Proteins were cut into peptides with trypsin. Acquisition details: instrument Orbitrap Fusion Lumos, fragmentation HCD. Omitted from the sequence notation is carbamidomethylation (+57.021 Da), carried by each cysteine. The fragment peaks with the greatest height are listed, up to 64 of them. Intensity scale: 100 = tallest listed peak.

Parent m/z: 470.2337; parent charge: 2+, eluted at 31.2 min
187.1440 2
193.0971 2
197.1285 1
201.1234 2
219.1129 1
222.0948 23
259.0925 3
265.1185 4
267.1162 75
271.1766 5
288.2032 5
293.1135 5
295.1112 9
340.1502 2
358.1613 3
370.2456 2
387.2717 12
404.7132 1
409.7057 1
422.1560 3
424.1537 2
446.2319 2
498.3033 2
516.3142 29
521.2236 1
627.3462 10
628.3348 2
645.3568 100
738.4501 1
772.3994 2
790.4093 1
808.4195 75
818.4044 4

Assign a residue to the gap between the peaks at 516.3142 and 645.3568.
The separation is 129.0426, consistent with glutamate (E) at residue mass 129.0426.

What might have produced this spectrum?
MYEEVLR
ID confidence: confident

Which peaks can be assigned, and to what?
| m/z | ion |
|---|---|
| 645.3568 | y5 |
| 267.1162 | a2 |
| 808.4195 | y6 |
| 516.3142 | y4 |
| 387.2717 | y3 |
| 627.3462 | y5-H2O |
| 295.1112 | b2 |
| 271.1766 | y2-NH3 |
| 288.2032 | y2 |
| 293.1135 | int. YE |
| 265.1185 | int. YE-CO |
| 259.0925 | int. EE |
| 358.1613 | int. EEV |
| 422.1560 | int. YEE |
| 498.3033 | y4-H2O |
| 424.1537 | b3 |
| 370.2456 | y3-NH3 |
| 628.3348 | y5-NH3 |
| 340.1502 | int. EEV-H2O |
| 790.4093 | y6-H2O |
| 404.7132 | y6^2 |
| 521.2236 | int. YEEV |

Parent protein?
Exocyst complex component Sec8 (CTHT_0061930, G0SE01, Chaetomium thermophilum), residues 200 to 206.

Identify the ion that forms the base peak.
The ion y5 accounts for m/z 645.3568: the last 5 residues (EEVLR), charge 1+.

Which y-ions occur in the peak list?
y2, y3, y4, y5 and y6.